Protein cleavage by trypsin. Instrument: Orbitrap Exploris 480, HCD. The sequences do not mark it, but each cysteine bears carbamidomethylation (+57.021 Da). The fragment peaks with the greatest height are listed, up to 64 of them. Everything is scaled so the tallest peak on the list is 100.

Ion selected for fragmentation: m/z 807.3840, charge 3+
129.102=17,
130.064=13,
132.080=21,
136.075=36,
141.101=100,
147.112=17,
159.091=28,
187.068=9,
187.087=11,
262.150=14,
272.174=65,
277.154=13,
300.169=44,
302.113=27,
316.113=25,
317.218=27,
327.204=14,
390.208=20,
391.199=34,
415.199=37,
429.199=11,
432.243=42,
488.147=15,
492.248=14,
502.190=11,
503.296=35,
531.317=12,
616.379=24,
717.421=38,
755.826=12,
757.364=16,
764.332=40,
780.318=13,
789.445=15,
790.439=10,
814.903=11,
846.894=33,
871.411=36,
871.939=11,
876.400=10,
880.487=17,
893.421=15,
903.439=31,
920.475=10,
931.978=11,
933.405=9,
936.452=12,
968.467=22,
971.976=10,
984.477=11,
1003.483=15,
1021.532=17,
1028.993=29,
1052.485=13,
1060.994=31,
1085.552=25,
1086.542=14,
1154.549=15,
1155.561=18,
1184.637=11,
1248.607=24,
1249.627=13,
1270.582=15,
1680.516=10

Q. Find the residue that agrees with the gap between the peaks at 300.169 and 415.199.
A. The two peaks differ by 115.030; this matches aspartate (D), residue mass 115.027.

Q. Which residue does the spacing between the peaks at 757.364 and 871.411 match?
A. The distance between the peaks is 114.047, which fits the residue mass of asparagine (N), 114.043.

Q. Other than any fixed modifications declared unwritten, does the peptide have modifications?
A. Yes, it carries oxidation on M19.

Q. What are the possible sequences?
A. IWDAELGNCLYTINHQTPM(ox)K (near certain)

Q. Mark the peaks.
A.
147.112,y1
391.199,y3
492.248,y4
757.364,y6
871.411,y7
984.477,y8
1085.552,y9
1248.607,y10
846.894,y14^2
903.439,y15^2
1003.483,y17^2
1060.994,y18^2
300.169,b2
415.199,b3
129.102,y1-18
327.204,y3-64
1028.993,y18-64^2
1052.485,y18-17^2
1154.549,b10-18
272.174,a2
316.113,internal DAE
429.199,internal DAEL
502.190,internal WDAE
136.075,Imm-Y
159.091,Imm-W
1155.561,b10-18 isotope

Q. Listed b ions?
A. b2 and b3.